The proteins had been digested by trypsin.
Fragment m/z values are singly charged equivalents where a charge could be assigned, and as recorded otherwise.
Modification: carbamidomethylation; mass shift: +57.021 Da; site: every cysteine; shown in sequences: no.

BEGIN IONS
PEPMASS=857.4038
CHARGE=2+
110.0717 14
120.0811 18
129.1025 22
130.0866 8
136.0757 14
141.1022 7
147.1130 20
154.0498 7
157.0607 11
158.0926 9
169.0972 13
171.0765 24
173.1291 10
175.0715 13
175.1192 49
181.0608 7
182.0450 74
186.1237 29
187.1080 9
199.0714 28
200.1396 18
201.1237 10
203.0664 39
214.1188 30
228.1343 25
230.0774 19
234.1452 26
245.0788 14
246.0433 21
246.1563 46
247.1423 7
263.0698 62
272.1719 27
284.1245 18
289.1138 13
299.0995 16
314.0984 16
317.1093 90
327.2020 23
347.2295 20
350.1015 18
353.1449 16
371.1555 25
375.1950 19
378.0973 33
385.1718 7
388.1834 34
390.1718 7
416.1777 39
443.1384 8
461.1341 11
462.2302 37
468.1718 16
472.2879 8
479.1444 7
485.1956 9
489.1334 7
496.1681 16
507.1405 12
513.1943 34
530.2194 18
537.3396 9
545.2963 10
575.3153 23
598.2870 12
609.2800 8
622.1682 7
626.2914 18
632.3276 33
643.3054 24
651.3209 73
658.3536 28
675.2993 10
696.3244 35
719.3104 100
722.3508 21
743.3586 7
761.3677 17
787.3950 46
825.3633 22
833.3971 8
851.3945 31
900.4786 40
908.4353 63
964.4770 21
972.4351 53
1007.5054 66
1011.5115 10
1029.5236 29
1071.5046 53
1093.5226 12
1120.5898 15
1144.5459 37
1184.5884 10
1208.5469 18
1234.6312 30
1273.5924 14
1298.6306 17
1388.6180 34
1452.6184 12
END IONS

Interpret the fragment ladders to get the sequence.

The precursor sits at m/z 857.4038 with charge 2+, so the neutral mass is 1712.793 Da.

y ions read from the C-terminal end; the starting point is water plus a proton (19.018):
y1 147.1130: +128.0952 = K
y2 234.1452: +87.0322 = S
y3 347.2295: +113.0843 = L/I
y 696.3244: +349.0949 = an open gap
y 825.3633: +129.0389 = E
y 972.4351: +147.0718 = F
y 1071.5046: +99.0695 = V
y 1184.5884: +113.0838 = L/I
y 1298.6306: +114.0422 = N
MH+ - last y ion: 415.17 = an open gap

b series, N-terminal residue first, counted from a proton (1.007):
b2 203.0664: +202.0591 = possibly A + M, or D + S (order not shown)
b3 317.1093: +114.0429 = N
b4 416.1777: +99.0684 = V
b5 530.2194: +114.0417 = N
b6 643.3054: +113.0860 = L/I

Putting the steps together: [202.0591]NVNLVFE[349.0949]LSK. This is not a full sequence. Any L could be I.

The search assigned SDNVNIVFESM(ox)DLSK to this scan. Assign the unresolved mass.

202.0591 = SD (calculated 202.059)
349.0949 = SM(ox)D (calculated 349.094)
Whole peptide: calculated 1712.793 Da, measured 1712.793.

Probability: 0.99
Peak identities:
147.1130: y1+
234.1452: y2+
347.2295: y3+
696.3244: y6+
825.3633: y7+
972.4351: y8+
1071.5046: y9+
1184.5884: y10+
1298.6306: y11+
203.0664: b2+
317.1093: b3+
416.1777: b4+
530.2194: b5+
643.3054: b6+
129.1025: y1-H2O+
130.0866: y1-NH3+
545.2963: y5-CH4SO+
632.3276: y6-CH4SO+
761.3677: y7-CH4SO+
908.4353: y8-CH4SO+
1007.5054: y9-CH4SO+
1120.5898: y10-CH4SO+
1234.6312: y11-CH4SO+
299.0995: b3-H2O+
513.1943: b5-NH3+
175.0715: a2+
289.1138: a3+
388.1834: a4+
327.2020: int. VNI
350.1015: int. SM(ox)D
479.1444: int. ESM(ox)D
120.0811: imm F